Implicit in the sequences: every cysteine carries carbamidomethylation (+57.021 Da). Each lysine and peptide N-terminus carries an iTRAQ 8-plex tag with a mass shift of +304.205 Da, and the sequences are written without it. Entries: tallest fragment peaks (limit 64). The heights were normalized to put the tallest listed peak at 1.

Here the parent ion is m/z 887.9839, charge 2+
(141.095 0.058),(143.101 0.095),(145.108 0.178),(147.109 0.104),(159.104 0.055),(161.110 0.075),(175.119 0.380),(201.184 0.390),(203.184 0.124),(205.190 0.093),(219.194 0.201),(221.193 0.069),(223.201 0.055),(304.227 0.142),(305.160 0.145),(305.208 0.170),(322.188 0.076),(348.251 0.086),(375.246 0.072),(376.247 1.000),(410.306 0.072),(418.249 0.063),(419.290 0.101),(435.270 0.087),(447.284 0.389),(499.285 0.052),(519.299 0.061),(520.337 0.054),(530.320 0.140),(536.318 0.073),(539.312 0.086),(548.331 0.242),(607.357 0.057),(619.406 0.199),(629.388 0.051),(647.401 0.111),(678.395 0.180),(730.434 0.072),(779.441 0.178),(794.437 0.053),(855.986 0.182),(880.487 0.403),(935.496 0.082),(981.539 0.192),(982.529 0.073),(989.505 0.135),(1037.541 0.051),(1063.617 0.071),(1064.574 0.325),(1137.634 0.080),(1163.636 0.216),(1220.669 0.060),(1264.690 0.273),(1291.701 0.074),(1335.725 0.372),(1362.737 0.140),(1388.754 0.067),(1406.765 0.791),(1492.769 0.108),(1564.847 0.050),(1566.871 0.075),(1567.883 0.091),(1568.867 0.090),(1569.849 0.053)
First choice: AATVM(ox)TTTAATLFR [confident]
Elemental formula: C70[13C]7H131N20[15N]O24S
Precursor mass error: -3.9 ppm
Bonds covered: 13 of 13
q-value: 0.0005
Protein match: Cyclic nucleotide-binding domain-containing protein (PTTT1_LOCUS46692, A0A8J9SDY8)
Protein's organism: Phaeodactylum tricornutum
Order not fixed by the main ion series: none
Annotation: 175.119 -> y1; 305.160 -> y2-NH3; 322.188 -> y2; 348.251 -> a1; 376.247 -> b1; 418.249 -> y3-NH3; 419.290 -> a2; 435.270 -> y3; 447.284 -> b2; 519.299 -> y4-NH3; 520.337 -> a3; 530.320 -> b3-H2O; 536.318 -> y4; 548.331 -> b3; 607.357 -> y5; 619.406 -> a4; 629.388 -> b4-H2O; 647.401 -> b4; 678.395 -> y6; 730.434 -> b5-CH4SO; 779.441 -> y7; 794.437 -> b5; 855.986 -> precursor-CH4SO(2+); 880.487 -> y8; 981.539 -> y9; 1064.574 -> y10-CH4SO; 1163.636 -> y11-CH4SO; 1264.690 -> y12-CH4SO; 1335.725 -> y13-CH4SO

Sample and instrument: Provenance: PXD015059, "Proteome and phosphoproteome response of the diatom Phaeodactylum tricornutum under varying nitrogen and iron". Sample origin: Phaeodactylum tricornutum. Sample conditions: material: cells. Digestion: trypsin. For these measurements the instrument was LTQ Orbitrap Velos.